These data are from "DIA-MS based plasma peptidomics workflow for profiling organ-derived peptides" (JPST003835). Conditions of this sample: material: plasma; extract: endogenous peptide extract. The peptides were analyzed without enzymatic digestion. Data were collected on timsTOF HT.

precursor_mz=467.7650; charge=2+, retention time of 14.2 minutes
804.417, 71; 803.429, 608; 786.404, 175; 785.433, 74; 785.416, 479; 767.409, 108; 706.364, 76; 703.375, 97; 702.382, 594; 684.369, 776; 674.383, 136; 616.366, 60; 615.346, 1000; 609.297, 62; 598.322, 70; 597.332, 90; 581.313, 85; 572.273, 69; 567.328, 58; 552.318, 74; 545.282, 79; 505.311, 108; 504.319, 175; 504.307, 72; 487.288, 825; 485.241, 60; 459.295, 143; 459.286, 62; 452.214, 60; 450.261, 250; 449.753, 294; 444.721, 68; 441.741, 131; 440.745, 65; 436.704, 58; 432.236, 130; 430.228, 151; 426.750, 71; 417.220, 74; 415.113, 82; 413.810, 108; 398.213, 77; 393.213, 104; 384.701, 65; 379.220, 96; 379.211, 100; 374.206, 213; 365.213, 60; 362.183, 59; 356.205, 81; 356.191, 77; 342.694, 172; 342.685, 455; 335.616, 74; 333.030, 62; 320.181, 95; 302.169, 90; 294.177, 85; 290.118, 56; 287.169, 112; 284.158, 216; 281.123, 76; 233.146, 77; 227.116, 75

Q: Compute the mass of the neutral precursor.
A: Mass (neutral) 933.515 Da, computed as (m/z − 1.00728) × 2.

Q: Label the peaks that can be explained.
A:
233.146: y2
320.181: y3
287.169: b3
374.206: b4
487.288: b5
615.346: b6
702.382: b7
803.429: b8
302.169: y3-H2O
430.228: y4-H2O
356.191: b4-H2O
597.332: b6-H2O
598.322: b6-NH3
684.369: b7-H2O
342.685: b7-H2O++
785.416: b8-H2O
786.404: b8-NH3
393.213: b8-H2O++
459.295: a5
674.383: a7

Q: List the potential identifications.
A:
1. KGTSLQSTI, 99%

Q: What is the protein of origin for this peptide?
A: Lon protease homolog 2, peroxisomal (Lonp2, Q9DBN5), residues 48 to 56.

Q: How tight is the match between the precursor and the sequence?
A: Theory gives m/z 467.7638; the error is then +2.5 ppm.

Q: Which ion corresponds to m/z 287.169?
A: m/z 287.169, ion b3, the first 3 residues (KGT), charge 1+.

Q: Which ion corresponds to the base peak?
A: The peak at m/z 615.346 is assigned to b6, which represents the first 6 residues (KGTSLQ), charge 1+.